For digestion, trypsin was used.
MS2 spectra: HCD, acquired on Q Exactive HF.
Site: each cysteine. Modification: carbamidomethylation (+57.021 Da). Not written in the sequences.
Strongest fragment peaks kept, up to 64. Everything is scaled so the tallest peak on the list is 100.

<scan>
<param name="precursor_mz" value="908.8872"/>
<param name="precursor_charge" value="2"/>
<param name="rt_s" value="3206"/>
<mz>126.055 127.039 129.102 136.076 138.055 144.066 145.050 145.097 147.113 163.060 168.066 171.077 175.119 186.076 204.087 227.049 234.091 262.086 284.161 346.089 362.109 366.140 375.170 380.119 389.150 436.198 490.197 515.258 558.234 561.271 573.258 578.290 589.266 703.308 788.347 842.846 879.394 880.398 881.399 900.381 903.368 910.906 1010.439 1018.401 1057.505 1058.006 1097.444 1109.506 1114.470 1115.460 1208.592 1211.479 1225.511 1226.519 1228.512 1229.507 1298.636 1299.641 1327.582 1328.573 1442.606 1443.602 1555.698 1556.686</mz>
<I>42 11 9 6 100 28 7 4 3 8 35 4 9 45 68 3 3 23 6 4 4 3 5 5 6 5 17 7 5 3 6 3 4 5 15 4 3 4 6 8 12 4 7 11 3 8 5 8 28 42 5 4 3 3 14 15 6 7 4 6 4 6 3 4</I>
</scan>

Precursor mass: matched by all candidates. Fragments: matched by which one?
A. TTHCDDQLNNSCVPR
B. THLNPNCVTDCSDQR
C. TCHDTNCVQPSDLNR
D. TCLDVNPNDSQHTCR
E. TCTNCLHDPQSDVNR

D; TCLDVNPNDSQHTCR. b and y ions matched in the spectrum: 1 for A, 1 for B, 3 for C, 15 for D and 3 for E.

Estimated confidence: 99%
Interpreted peaks:
175.12: y1
234.09: a2
262.09: b2
375.17: b3
389.15: internal CLD
436.20: y3
490.20: b4
561.27: a5
573.26: y4
589.27: b5
703.31: b6
788.35: y6
900.38: parent-NH3^2+
903.37: y7
1097.44: y9-NH3
1114.47: y9
1211.48: y10-NH3
1226.52: b11-H2O
1228.51: y10
1229.51: y10 M+1
1327.58: y11
1442.61: y12
1443.60: y12 M+1
1555.70: y13